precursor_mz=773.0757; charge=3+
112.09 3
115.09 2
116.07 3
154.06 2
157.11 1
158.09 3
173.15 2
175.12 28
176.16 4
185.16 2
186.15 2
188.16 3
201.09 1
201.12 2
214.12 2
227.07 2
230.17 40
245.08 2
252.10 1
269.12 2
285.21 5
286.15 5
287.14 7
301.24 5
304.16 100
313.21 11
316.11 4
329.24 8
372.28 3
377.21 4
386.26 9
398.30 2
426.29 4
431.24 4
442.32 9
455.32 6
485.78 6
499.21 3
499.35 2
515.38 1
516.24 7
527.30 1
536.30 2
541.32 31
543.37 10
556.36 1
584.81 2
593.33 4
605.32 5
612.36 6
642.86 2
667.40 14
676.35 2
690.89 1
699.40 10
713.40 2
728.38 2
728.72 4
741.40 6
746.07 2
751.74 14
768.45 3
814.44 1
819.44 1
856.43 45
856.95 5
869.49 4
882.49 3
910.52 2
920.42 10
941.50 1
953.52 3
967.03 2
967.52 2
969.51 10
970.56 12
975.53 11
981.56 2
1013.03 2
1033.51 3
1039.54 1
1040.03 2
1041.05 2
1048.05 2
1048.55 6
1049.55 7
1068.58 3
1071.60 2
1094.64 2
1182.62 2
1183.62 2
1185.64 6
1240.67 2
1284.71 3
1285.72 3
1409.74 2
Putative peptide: [+229.1629]-M[+15.9949]LDAEDIVNTPK[+229.1629]PDER, 99%
Modifications: a TMT 6/10/11-plex tag on the N-terminus, oxidation on M1 and a TMT 6/10/11-plex tag on K12
Molecular formula: C93[13C]8H167N23[15N]2O34S
Bonds covered: 11 of 15
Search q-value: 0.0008
Taxon: Mus musculus
Precursor neutral mass: 2316.205 Da
Order not shown by the fragments: L2-D3, E5-D6, P11-K12, P13-D14
Peaks accounted for: R-NH3 immonium 112.09, y1-H2O 157.11, y1-NH3 158.09, y1 175.12, intact tag 230.17, y2-H2O 286.15, y2-NH3 287.14, y2 304.16, DAE internal 316.11, b1 377.21, b2-CH4SO 426.29, y6^2 485.78, y4-NH3 499.21, y4 516.24, y7-H2O^2 527.30, y7^2 536.30, b3-CH4SO 541.32, TPK[+229.1629] internal 556.36, y8-NH3^2 584.81, y8^2 593.33, b3 605.32, b4-CH4SO 612.36, y9^2 642.86, PK[+229.1629]PD internal 667.40, b4 676.35, y10-NH3^2 690.89, y10^2 699.40, b5-CH4SO 741.40, prec-CH4SO^3 751.74, b6-CH4SO 856.43, y13^2 856.95, b6 920.42, b13-NH3^2 941.50, y6-NH3 953.52, b7-CH4SO 969.51, y6 970.56, b7 1033.51, b8-CH4SO 1068.58, y7 1071.60, b9-CH4SO 1182.62, b9-CH4SO iso1 1183.62, y8 1185.64, y9 1284.71, y9 iso1 1285.72

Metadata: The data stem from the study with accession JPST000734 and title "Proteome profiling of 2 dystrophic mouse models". The sample comes from Mus musculus. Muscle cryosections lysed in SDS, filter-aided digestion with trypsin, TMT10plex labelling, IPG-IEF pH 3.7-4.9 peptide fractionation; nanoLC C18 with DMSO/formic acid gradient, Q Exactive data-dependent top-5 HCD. The enzyme used for digestion was trypsin. Fragment spectra were generated by HCD and measured on Q Exactive.